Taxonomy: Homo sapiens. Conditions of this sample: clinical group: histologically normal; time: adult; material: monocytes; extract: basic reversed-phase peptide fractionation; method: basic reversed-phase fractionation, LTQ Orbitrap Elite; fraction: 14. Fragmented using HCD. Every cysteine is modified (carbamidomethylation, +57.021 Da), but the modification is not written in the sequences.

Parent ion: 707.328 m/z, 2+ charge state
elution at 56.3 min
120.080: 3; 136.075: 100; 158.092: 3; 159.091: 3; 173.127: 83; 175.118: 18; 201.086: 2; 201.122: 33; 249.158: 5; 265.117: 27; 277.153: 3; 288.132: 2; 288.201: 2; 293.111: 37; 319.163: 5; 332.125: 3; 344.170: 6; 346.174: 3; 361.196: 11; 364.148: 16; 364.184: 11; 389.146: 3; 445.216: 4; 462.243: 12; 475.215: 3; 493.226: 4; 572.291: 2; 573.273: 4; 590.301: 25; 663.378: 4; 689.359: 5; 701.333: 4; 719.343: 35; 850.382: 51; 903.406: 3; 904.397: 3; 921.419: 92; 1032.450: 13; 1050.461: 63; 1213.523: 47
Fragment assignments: imm. Y 136.075, y7 921.419, a2 173.127, y8 1050.461, y6 850.382, y9 1213.523, internal YE 293.111, y5 719.343, b2 201.122, internal YE-CO 265.117, y4 590.301, y1 175.118, internal YEA 364.148, y8-H2O 1032.450, y3 462.243, b3 364.184, y2 361.196, y2-NH3 344.170, internal LY-CO 249.158, b4 493.226, y4-NH3 573.273, y5-H2O 701.333, y3-NH3 445.216, y7-NH3 904.397, internal EAM 332.125, b3-H2O 346.174, y7-H2O 903.406, imm. W 159.091, y1-NH3 158.092, b4-H2O 475.215, internal LY 277.153, internal MEQ 389.146, y4-H2O 572.291, internal TW 288.132, internal EA 201.086
Suggested sequence: SLYEAMEQTWR
Confidence: 0.99
Other candidates: none found
Modified residues: none
Calculated monoisotopic mass: 1412.6395 Da
From protein: Tyrosine-protein kinase Fgr (FGR, P09769)
Taxon: Homo sapiens
Neutral mass: 1412.641 Da
Order not shown by the fragments: S1-L2